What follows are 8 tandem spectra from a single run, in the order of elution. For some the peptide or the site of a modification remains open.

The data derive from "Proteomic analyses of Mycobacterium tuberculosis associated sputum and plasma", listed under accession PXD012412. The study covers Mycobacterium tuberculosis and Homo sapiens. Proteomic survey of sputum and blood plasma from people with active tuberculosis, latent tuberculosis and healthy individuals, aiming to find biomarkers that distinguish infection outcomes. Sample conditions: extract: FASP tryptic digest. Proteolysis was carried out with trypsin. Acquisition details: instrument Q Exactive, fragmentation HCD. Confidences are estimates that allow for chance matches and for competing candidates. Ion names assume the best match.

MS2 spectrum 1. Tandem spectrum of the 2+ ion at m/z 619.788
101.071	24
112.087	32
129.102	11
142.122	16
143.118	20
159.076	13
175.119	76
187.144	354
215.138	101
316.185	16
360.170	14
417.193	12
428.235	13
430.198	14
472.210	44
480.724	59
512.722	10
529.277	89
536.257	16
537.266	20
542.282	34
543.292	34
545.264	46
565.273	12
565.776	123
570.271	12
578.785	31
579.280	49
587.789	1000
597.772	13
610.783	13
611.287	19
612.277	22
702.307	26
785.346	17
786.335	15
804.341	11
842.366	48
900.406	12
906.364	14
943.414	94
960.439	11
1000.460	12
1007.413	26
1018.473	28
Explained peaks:
175.12 → y_1 +R
360.17 → y_5^2+
512.72 → y_8^2+ +TGM[Oxidation]
215.14 → b_2 +TI
316.19 → b_3 +T
428.24 → y_3-NH3
542.28 → y_4-NH3
702.31 → y_5-NH3
906.36 → y_7-NH3
960.44 → y_8-CH4SO
1007.41 → y_8-NH3
480.72 → y_8-CH4SO^2+
1000.46 → b_9-CH4SO
187.14 → a_2
587.79 → p-CH4SO^2+
610.78 → p-H2O^2+
112.09 → imm R-NH3
611.29 → p-H2O^2+ isotope
Peptide candidates:
  TITGM[Oxidation]C[Carbamidomethyl]NNRR (confidence 0.90)
Theoretical neutral mass: 1237.5656 Da
Bond coverage: 4 of 9
Source protein: Myeloperoxidase (MPO, P05164)
Order not shown by the fragments: T1-I2, G4-M5, C6-R9

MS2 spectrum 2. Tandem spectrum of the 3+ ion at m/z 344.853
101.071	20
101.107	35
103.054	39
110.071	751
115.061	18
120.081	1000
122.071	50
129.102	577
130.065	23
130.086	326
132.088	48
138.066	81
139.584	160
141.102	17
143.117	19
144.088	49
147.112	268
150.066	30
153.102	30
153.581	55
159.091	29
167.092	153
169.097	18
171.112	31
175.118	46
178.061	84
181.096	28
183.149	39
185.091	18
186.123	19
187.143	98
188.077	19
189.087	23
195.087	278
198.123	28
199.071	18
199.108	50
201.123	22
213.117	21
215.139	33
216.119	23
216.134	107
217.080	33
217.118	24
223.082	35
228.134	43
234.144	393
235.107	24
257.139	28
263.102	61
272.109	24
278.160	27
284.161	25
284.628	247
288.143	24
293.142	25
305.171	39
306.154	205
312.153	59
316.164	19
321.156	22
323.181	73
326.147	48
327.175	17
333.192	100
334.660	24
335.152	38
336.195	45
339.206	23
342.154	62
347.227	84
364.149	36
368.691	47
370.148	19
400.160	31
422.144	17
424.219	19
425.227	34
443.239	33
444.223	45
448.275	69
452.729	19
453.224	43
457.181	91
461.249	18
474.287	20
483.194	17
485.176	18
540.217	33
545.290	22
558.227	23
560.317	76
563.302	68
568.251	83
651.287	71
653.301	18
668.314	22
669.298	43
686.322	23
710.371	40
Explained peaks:
147.11 → y_1 +K
234.14 → y_2 +S
347.23 → y_3 +L
448.28 → y_4 +T
563.30 → y_5 +D
710.37 → y_6 +F
424.22 → y_7^2+ +H
452.73 → y_8^2+ +G
186.12 → b_2 +KG
323.18 → b_3 +H
293.14 → b_5^2+ +FD
686.32 → b_6 +T
129.10 → y_1-H2O
130.09 → y_1-NH3
216.13 → y_2-H2O
217.12 → y_2-NH3
545.29 → y_5-H2O
169.10 → b_2-NH3
305.17 → b_3-H2O
306.15 → b_3-NH3
153.58 → b_3-NH3^2+
453.22 → b_4-NH3
568.25 → b_5-NH3
284.63 → b_5-NH3^2+
668.31 → b_6-H2O
669.30 → b_6-NH3
334.66 → b_6-H2O^2+
335.15 → b_6-NH3^2+
101.11 → a_1
167.09 → internal-GH-CO
187.14 → internal-TL-CO
189.09 → internal-DT-CO
195.09 → internal-GH
199.07 → internal-DT-H2O
201.12 → internal-LS
215.14 → internal-TL
217.08 → internal-DT
235.11 → internal-FD-CO
263.10 → internal-FD
342.15 → internal-GHF
364.15 → internal-FDT
400.16 → internal-HFD
457.18 → internal-GHFD
110.07 → imm H
120.08 → imm F
Peptide candidates:
  KGHFDTLSK (confidence 0.99)
Theoretical neutral mass: 1031.5400 Da
Bond coverage: 8 of 8
Source protein: Protein S100-A12 (S100A12, P80511)
Order not shown by the fragments: none

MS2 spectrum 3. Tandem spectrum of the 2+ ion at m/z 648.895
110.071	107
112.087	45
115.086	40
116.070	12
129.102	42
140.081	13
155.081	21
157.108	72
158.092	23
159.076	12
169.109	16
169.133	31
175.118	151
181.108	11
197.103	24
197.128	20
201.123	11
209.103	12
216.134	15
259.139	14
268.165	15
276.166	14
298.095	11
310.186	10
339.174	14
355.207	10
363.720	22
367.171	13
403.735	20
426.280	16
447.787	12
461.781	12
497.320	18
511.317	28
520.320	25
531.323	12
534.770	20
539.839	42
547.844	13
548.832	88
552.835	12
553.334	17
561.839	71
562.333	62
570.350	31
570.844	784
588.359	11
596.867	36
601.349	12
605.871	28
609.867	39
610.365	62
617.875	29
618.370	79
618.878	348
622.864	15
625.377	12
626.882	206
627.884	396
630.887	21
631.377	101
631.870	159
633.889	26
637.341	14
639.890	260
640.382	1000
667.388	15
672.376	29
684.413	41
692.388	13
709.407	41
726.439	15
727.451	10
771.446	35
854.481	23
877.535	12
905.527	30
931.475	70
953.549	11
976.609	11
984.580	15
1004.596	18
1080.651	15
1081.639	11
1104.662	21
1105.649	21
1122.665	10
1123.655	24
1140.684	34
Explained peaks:
175.12 → y_1 +R
276.17 → y_2 +T
727.45 → y_6
1140.68 → y_11
570.84 → y_11^2+
426.28 → b_4
726.44 → b_7 +GSR
363.72 → b_7^2+
461.78 → b_9^2+ +PV
511.32 → b_10^2+ +V
1122.67 → b_11 +T
561.84 → b_11^2+
157.11 → y_1-H2O
158.09 → y_1-NH3
259.14 → y_2-NH3
854.48 → y_8-NH3
953.55 → y_9-NH3
1123.66 → y_11-NH3
562.33 → y_11-NH3^2+
197.10 → b_2-NH3
310.19 → b_3-NH3
709.41 → b_7-NH3
355.21 → b_7-NH3^2+
403.74 → b_8-NH3^2+
905.53 → b_9-NH3
1004.60 → b_10-NH3
1104.66 → b_11-H2O
1105.65 → b_11-NH3
552.84 → b_11-H2O^2+
553.33 → b_11-NH3^2+
639.89 → p-H2O^2+
640.38 → p-NH3^2+
169.13 → internal-PV-CO
197.13 → internal-PV
201.12 → internal-VT
112.09 → imm R-NH3
Peptide candidates:
  RGLVGSRPVVTR (confidence 0.99)
Theoretical neutral mass: 1295.7786 Da
Bond coverage: 7 of 11
Source protein: Mucin-5B (MUC5B, Q9HC84)
Order not shown by the fragments: G2-V4, G5-S6, P8-V9

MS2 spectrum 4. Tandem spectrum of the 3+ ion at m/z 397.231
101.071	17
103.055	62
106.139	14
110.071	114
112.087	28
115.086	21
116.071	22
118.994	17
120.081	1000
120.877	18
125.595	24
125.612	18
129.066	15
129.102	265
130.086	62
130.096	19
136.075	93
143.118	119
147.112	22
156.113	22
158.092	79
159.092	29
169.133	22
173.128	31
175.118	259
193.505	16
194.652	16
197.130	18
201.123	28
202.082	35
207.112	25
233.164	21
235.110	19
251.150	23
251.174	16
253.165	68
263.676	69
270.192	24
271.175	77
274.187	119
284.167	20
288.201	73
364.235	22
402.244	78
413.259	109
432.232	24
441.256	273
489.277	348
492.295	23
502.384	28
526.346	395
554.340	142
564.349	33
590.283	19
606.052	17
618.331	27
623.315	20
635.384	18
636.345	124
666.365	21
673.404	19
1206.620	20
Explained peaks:
175.12 → y_1 +R
288.20 → y_2 +L
402.24 → y_3 +N
489.28 → y_4 +S
636.35 → y_5 +F
270.19 → b_2 +LR
441.26 → b_5 +GGG
554.34 → b_6 +I
158.09 → y_1-NH3
271.18 → y_2-NH3
618.33 → y_5-H2O
253.17 → b_2-NH3
413.26 → a_5
526.35 → a_6
202.08 → internal-SN
112.09 → imm R-NH3
120.08 → imm F
Peptide candidates:
  LRGGGIFSNLR (confidence 0.99)
Theoretical neutral mass: 1188.6727 Da
Bond coverage: 7 of 10
Source protein: CD177 antigen (CD177, Q8N6Q3)
Order not shown by the fragments: L1-R2

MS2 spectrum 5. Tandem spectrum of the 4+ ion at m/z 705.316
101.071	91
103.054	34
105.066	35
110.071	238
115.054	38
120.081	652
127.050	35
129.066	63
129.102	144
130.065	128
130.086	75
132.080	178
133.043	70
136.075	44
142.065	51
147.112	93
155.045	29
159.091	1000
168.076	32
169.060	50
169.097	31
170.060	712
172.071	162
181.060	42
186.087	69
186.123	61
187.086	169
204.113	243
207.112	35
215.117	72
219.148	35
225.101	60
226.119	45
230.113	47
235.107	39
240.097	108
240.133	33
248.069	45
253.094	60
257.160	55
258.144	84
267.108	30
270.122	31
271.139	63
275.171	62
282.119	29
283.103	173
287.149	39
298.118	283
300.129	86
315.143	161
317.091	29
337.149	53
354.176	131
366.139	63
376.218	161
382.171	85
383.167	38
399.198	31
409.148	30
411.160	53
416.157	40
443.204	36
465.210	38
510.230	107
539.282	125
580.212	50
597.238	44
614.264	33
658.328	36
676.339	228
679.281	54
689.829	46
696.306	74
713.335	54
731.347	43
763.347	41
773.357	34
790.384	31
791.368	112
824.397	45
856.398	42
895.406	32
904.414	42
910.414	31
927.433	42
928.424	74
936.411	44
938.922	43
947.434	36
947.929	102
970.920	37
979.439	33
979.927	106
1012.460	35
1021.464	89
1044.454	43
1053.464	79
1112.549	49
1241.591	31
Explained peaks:
147.11 → y_1 +K
275.17 → y_2 +Q
376.22 → y_3 +T
539.28 → y_4 +Y
676.34 → y_5 +H
226.12 → y_5^3+
790.38 → y_6 +N
927.43 → y_7 +H
979.44 → y_16^2+
773.36 → y_19^3+ +NVF
315.14 → b_2 +WQ
443.20 → b_3 +Q
614.26 → b_5 +GN
713.34 → b_6 +V
947.43 → b_8 +FS
129.10 → y_1-H2O
130.09 → y_1-NH3
257.16 → y_2-H2O
258.14 → y_2-NH3
658.33 → y_5-H2O
910.41 → y_7-NH3
970.92 → y_16-NH3^2+
1044.45 → y_17-NH3^2+
298.12 → b_2-NH3
597.24 → b_5-NH3
696.31 → b_6-NH3
287.15 → a_2
172.07 → internal-GN
186.09 → internal-QG
207.11 → internal-FS-CO
230.11 → internal-TQ
235.11 → internal-FS
248.07 → internal-SC[Carbamidomethyl]
267.11 → internal-HE
271.14 → internal-GNV
300.13 → internal-QGN
399.20 → internal-QGNV
101.07 → imm Q
110.07 → imm H
120.08 → imm F
133.04 → imm C(cam)
136.08 → imm Y
159.09 → imm W
Peptide candidates:
  WQQGNVFSC[Carbamidomethyl]SVM[Oxidation]HEALHNHYTQK picked at isotope +1 (confidence 0.85)
  WQEGNVFSC[Carbamidomethyl]SVM[Oxidation]HEALHNHYTQK (confidence 0.05)
Theoretical neutral mass: 2816.2548 Da
Bond coverage: 14 of 22
Order not shown by the fragments: W1-Q2, C9-L16

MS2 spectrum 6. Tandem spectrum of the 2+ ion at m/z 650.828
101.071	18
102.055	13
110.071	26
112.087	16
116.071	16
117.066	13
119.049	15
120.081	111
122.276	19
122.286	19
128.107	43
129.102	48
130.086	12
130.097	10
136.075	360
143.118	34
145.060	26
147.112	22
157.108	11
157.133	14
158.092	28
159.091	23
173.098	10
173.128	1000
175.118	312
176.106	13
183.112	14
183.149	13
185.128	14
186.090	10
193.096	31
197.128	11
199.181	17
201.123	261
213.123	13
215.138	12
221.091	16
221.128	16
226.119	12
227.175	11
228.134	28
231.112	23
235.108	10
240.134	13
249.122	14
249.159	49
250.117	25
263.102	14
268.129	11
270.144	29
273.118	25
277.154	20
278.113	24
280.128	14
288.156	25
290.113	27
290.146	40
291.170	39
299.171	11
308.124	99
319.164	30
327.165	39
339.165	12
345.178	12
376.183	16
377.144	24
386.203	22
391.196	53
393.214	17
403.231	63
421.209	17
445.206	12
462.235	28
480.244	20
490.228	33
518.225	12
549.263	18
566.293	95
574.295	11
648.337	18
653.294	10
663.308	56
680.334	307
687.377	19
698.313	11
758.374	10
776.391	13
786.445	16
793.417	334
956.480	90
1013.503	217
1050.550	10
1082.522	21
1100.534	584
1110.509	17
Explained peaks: none made
Peptide candidates: unknown

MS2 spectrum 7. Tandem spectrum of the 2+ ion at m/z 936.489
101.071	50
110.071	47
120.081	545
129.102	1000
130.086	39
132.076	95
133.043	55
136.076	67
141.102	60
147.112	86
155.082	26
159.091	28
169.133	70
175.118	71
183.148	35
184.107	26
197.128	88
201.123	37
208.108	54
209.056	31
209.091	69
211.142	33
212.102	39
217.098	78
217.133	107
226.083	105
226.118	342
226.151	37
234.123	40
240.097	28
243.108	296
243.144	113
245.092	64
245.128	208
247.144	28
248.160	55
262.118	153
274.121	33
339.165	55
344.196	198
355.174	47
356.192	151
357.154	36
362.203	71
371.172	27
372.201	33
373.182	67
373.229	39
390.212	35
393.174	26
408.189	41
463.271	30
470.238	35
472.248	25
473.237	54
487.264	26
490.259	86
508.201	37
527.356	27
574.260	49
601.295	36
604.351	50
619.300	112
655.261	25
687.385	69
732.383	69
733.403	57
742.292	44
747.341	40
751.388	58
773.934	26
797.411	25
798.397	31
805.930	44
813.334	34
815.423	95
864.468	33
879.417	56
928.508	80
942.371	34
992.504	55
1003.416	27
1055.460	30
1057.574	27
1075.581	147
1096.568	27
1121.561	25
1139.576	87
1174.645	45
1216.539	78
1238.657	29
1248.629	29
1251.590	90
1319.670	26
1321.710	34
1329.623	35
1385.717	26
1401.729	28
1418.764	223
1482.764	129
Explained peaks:
147.11 → y_1 +K
248.16 → y_2 +T
362.20 → y_3 +N
490.26 → y_4 +Q
619.30 → y_5 +E
732.38 → y_6 +I
879.42 → y_7 +M[Oxidation]
992.50 → y_8 +L
1139.58 → y_9 +F
1238.66 → y_10 +V
1385.72 → y_11 +F
1482.76 → y_12 +P
805.93 → y_13^2+ +K
262.12 → b_2 +FN
390.21 → b_3 +K
487.26 → b_4 +P
733.40 → b_6 +FV
129.10 → y_1-H2O
130.09 → y_1-NH3
344.20 → y_3-H2O
472.25 → y_4-H2O
473.24 → y_4-NH3
601.30 → y_5-H2O
815.42 → y_7-CH4SO
928.51 → y_8-CH4SO
1075.58 → y_9-CH4SO
1121.56 → y_9-H2O
1174.65 → y_10-CH4SO
1321.71 → y_11-CH4SO
1418.76 → y_12-CH4SO
773.93 → y_13-CH4SO^2+
797.41 → y_13-NH3^2+
245.09 → b_2-NH3
372.20 → b_3-H2O
373.18 → b_3-NH3
470.24 → b_4-NH3
234.12 → a_2
604.35 → internal-PFVFL
101.07 → imm Q
120.08 → imm F
Peptide candidates:
  FNKPFVFLM[Oxidation]IEQNTK (confidence 0.99)
Theoretical neutral mass: 1870.9651 Da
Bond coverage: 13 of 14
Source protein: Alpha-1-antitrypsin (SERPINA1, P01009)
Order not shown by the fragments: F1-N2

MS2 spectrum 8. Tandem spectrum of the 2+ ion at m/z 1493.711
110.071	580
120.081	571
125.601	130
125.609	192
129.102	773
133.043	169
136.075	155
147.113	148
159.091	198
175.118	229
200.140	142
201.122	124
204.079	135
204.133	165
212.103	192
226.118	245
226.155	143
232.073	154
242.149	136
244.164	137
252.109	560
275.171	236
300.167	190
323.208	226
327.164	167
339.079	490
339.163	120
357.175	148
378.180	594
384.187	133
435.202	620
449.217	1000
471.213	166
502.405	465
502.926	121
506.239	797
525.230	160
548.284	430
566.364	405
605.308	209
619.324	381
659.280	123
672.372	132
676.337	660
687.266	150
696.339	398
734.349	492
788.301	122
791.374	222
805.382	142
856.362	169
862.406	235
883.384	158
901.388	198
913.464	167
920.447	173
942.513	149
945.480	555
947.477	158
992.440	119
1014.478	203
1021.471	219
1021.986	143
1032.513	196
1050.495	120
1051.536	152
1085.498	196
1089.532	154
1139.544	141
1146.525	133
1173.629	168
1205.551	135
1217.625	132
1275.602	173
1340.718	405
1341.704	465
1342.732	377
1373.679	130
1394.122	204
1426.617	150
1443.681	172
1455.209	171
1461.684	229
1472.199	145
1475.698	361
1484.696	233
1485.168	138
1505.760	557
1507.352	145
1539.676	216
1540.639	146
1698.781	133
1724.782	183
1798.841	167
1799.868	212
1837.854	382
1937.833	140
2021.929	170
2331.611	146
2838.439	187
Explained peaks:
175.12 → y_1 +R
672.37 → y_6
252.11 → b_3 +GGH
687.27 → b_7
788.30 → b_8 +T
901.39 → b_9 +L
1014.48 → b_10 +I
1085.50 → b_11 +A
1443.68 → b_14 +PNF
883.38 → b_9-H2O
1484.70 → p-H2O^2+
110.07 → imm H
120.08 → imm F
133.04 → imm C(cam)
Peptide candidates:
  GGHFC[Carbamidomethyl]GATLIAPNFVM[Oxidation]SAAHC[Carbamidomethyl]VANVNVR (confidence 0.90)
Theoretical neutral mass: 2985.4160 Da
Bond coverage: 9 of 27
Source protein: Neutrophil elastase (ELANE, P08246)
Order not shown by the fragments: G1-H3, F4-A7, P12-F14, V15-V22, A23-V27